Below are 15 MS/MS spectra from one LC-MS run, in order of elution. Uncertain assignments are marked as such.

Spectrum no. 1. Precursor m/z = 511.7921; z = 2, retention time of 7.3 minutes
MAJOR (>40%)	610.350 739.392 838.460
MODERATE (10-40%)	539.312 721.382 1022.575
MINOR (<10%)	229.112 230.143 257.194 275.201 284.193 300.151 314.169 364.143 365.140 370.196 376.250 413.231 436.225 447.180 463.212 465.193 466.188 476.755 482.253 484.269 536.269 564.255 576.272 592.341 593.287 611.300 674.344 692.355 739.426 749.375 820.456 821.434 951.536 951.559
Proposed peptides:
1. ALVEAYTKK | 0.98
Peak identities:
  275.201 y2+
  376.250 y3+
  539.312 y4+
  610.350 y5+
  739.392 y6+
  370.196 y6++
  838.460 y7+
  951.559 y8+
  284.193 b3+
  413.231 b4+
  484.269 b5+
  257.194 y2-H2O+
  592.341 y5-H2O+
  721.382 y6-H2O+
  820.456 y7-H2O+
  821.434 y7-NH3+
  1022.575 p+
  300.151 internal VEA
  364.143 internal EAY
  463.212 internal VEAY
  465.193 internal EAYT

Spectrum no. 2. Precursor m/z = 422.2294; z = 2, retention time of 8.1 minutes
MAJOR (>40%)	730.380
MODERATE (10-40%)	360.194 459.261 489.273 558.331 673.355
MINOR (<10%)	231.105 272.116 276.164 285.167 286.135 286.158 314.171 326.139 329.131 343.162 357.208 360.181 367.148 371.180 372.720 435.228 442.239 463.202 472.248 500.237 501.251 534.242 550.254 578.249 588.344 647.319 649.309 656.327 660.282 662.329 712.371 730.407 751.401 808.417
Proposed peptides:
1. IGDVVGQR | 0.90
Peak identities:
  360.194 y3+
  459.261 y4+
  558.331 y5+
  673.355 y6+
  730.380 y7+
  286.135 b3+
  343.162 y3-NH3+
  442.239 y4-NH3+
  656.327 y6-NH3+
  712.371 y7-H2O+

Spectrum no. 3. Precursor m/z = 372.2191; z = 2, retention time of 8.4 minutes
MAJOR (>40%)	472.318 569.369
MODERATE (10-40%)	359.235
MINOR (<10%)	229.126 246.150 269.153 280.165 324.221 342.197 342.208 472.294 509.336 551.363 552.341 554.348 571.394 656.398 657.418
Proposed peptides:
1. SSPLIAR | 0.80
Peak identities:
  359.235 y3+
  472.318 y4+
  569.369 y5+
  656.398 y6+
  229.126 y2-NH3+
  342.208 y3-NH3+
  552.341 y5-NH3+

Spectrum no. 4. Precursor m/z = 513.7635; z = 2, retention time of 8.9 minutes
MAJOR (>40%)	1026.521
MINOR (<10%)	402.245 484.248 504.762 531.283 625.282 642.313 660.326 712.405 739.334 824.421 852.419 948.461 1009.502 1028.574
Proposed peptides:
1. [Gln->pyro-Glu]-QVREENIR | 0.95
Peak identities:
  402.245 y3+
  531.283 y4+
  660.326 y5+
  625.282 b5+
  739.334 b6+
  852.419 b7+
  642.313 y5-H2O+
  824.421 a7+
  504.762 p-H2O++
  1026.521 p+

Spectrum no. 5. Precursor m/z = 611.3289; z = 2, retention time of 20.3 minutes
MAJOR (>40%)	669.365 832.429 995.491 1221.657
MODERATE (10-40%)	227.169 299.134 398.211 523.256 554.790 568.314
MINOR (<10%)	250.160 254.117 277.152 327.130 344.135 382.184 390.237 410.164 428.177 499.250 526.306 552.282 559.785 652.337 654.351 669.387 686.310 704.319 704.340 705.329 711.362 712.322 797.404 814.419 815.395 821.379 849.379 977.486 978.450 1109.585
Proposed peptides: unknown

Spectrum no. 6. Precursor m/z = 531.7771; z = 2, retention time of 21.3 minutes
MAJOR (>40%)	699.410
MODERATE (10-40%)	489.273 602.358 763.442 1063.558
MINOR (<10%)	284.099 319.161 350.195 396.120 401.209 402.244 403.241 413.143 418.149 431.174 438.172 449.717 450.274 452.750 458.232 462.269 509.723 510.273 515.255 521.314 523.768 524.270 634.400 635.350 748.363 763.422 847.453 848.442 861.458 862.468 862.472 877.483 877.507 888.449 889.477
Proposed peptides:
1. AEYPLSVQR | 0.98
Peak identities:
  402.244 y3+
  489.273 y4+
  602.358 y5+
  699.410 y6+
  862.472 y7+

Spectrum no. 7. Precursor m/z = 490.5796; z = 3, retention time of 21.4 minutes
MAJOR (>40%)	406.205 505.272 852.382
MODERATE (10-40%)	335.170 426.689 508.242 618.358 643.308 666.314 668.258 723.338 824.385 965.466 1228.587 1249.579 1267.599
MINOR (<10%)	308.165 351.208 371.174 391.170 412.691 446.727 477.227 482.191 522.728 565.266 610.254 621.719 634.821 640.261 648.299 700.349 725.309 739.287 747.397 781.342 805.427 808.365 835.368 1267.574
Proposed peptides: no reliable match

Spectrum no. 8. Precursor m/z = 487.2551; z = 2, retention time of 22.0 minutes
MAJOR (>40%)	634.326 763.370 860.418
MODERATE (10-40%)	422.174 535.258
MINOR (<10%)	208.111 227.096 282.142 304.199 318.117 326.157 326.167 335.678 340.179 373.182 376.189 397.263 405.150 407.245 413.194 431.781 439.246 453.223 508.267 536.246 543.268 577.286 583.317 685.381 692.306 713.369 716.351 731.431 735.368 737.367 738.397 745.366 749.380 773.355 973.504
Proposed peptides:
1. IPEVISC[Carbamidomethyl]R | 0.98
Peak identities:
  422.174 y3+
  535.258 y4+
  634.326 y5+
  763.370 y6+
  860.418 y7+
  340.179 b3+
  439.246 b4+
  318.117 y2-NH3+
  405.150 y3-NH3+
  373.182 y6-H2O++
  973.504 p+
  326.167 internal PEV

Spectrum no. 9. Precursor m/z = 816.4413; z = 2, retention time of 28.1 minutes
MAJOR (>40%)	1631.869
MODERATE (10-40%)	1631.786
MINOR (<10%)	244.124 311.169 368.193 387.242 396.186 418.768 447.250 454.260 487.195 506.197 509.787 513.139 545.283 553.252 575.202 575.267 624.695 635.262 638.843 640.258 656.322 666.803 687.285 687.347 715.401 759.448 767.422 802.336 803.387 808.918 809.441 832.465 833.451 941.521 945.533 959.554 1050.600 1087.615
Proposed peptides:
1. VSGLTSEQAKEELLK | 0.55
Peak identities:
  759.448 y6+
  1087.615 y9+
  545.283 b6+
  941.521 y8-NH3+
  656.322 b7-H2O+

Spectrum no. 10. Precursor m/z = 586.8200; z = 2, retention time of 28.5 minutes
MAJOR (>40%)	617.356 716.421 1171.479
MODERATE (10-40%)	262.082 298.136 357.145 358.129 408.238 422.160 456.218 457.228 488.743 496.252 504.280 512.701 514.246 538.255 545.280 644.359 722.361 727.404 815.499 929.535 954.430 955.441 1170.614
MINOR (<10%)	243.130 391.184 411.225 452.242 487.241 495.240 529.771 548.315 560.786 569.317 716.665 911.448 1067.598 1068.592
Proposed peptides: no reliable match

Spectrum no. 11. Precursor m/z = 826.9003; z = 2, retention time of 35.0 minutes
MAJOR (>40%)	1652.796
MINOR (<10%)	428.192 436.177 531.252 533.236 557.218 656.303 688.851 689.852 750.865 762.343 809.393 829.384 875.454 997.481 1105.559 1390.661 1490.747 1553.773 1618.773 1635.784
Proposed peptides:
1. YNGNVTEVEEWGKK | 0.60
Peak identities:
  875.454 y7+
  1105.559 y9+
  1652.796 p+

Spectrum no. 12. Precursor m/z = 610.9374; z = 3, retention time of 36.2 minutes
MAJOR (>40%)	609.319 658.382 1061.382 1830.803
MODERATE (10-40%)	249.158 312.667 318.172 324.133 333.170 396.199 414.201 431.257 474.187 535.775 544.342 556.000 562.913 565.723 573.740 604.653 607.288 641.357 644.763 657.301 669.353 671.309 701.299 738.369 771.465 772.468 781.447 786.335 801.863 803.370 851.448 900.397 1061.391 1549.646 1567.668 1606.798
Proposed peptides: no confident match

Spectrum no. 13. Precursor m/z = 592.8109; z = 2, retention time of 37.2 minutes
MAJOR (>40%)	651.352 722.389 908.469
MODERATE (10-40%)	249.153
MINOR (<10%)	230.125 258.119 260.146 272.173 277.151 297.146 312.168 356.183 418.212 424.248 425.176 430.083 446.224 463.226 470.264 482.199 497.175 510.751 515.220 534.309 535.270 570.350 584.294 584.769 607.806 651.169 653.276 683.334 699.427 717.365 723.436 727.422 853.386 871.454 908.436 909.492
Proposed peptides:
1. YIWAPELHR | 0.30
Peak identities:
  651.352 y5+
  722.389 y6+
  908.469 y7+
  277.151 b2+
  463.226 b3+
  446.224 y7-NH3++
  249.153 a2+
  584.294 p-NH3++
  230.125 internal WA-CO
  258.119 internal WA

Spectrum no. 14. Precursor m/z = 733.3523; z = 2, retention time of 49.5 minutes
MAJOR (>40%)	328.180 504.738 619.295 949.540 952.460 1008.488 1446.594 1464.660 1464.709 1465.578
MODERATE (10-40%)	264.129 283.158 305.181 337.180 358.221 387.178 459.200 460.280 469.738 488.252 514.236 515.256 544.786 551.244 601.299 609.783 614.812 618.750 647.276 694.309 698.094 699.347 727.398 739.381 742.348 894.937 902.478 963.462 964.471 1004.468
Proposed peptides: no confident match

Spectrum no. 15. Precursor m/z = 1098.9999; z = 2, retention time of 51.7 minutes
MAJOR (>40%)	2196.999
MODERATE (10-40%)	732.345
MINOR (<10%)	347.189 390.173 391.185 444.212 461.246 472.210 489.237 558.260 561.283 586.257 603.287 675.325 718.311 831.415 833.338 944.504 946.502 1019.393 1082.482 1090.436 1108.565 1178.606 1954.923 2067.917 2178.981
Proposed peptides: not identified

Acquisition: The proteins underwent trypsin digestion.